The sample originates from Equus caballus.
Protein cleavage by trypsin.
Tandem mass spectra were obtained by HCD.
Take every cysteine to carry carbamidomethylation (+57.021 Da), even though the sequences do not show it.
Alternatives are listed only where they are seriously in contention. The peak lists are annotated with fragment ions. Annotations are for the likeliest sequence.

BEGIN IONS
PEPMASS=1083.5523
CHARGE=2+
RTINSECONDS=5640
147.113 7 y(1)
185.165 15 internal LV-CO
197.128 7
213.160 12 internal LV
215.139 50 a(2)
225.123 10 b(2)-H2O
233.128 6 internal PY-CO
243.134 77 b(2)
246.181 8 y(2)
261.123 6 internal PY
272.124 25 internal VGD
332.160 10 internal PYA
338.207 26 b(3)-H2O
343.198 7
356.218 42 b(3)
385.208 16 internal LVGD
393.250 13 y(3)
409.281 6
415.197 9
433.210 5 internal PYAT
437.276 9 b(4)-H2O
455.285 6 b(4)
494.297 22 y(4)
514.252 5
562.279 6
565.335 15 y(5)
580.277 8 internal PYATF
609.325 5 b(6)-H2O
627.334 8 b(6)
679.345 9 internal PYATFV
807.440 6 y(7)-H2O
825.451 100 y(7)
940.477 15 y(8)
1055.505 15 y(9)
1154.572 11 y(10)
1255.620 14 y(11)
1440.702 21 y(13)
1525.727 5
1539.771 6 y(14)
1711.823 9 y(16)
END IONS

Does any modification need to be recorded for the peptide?
Nope.

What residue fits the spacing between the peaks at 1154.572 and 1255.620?
Difference 101.048, in line with threonine (T) (residue mass 101.048).

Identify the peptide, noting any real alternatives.
#1 EILVGDVGQTVDDPYATFVK (confident)

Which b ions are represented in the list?
b2, b3, b4 and b6.

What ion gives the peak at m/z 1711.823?
m/z 1711.823 represents y(16), namely the last 16 residues (GDVGQTVDDPYATFVK), charge 1+.

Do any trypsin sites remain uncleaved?
None.